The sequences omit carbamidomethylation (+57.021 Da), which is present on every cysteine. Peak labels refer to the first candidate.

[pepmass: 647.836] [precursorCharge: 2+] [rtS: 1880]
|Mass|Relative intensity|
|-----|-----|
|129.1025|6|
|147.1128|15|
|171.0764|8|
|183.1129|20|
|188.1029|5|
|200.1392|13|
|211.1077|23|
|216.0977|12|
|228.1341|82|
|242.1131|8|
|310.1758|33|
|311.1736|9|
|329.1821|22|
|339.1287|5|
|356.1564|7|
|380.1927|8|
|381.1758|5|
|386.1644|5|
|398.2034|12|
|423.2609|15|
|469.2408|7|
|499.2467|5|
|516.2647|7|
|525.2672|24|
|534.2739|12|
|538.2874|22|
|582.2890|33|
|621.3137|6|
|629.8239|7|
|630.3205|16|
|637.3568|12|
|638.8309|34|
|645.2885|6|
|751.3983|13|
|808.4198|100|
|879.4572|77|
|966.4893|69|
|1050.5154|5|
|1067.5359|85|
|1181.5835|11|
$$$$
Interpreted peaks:
147.1128: y1 +K
310.1758: y2 +Y
423.2609: y3 +I
538.2874: y4 +D
637.3568: y5 +V
751.3983: y6 +N
808.4198: y7 +G
879.4572: y8 +A
966.4893: y9 +S
1067.5359: y10 +T
534.2739: y10²⁺
1181.5835: y11 +N
228.1341: b2 +LN
329.1821: b3 +T
129.1025: y1-H2O
1050.5154: y10-NH3
525.2672: y10-H2O²⁺
582.2890: y11-H2O²⁺
211.1077: b2-NH3
311.1736: b3-H2O
398.2034: b4-H2O
469.2408: b5-H2O
200.1392: a2
638.8309: precursor-H2O²⁺
188.1029: int. NT-CO
216.0977: int. NT
386.1644: int. GNVD
Ranked matches: {"LNTSAGNVDIYK": "high"}
Modifications: none
Calculated mass: 1293.6565 Da
Backbone bonds with an ion: 11 of 11
Observed mass: 1293.657 Da

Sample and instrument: Recorded for this sample: run type: standard. Fragmentation used: HCD. Sample: chemically synthesised peptides.